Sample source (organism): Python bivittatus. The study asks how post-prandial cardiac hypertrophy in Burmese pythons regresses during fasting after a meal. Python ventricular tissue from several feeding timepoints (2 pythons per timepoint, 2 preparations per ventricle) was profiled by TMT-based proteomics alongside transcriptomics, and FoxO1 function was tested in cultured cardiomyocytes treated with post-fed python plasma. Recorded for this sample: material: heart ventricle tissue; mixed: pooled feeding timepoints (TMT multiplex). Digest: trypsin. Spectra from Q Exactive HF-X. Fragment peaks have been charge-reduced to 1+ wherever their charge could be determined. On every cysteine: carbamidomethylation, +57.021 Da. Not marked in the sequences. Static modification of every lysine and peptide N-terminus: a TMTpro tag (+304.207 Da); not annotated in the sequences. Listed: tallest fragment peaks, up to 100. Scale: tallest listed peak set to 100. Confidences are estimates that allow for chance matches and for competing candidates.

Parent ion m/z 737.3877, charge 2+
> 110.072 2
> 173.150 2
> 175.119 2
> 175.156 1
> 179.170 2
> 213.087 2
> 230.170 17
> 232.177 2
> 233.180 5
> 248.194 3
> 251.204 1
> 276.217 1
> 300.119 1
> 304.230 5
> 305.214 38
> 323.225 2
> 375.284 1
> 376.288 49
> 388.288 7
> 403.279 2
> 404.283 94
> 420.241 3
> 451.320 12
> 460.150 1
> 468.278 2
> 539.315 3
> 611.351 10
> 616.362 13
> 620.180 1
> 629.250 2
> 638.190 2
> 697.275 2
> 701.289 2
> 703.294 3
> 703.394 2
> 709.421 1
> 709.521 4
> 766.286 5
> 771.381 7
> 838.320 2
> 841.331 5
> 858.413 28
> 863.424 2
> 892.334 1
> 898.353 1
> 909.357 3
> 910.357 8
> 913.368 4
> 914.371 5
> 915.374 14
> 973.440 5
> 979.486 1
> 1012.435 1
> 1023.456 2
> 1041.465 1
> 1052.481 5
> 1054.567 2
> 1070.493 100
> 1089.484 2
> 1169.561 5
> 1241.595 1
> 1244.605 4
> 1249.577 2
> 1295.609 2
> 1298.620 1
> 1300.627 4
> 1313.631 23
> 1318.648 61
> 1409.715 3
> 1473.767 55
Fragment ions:
451.320 y1
611.351 y2
771.381 y3
858.413 y4
973.440 y5
1070.493 y6
404.283 b1
616.362 b3
703.394 b4
863.424 b5
1023.456 b6
1052.481 y6-H2O
376.288 a1
1473.767 precursor
213.087 int PD
300.119 int PDS
460.150 int PDSC
620.180 int PDSCC
305.214 cleaved tag
Best hit: VPDSCCK (0.99)
PTMs: only the fixed ones; Molecular formula: C49[13C]14H106N12[15N]4O19S2; Calculated mass: 1472.7613 Da; Error: -0.3 ppm; Explained intensity: 64%; Bond coverage: 6 of 6; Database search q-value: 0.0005; Source protein: Tetraspanin (CD151, A0A9F2QYX8); Organism: Python bivittatus; Observed mass: 1472.761 Da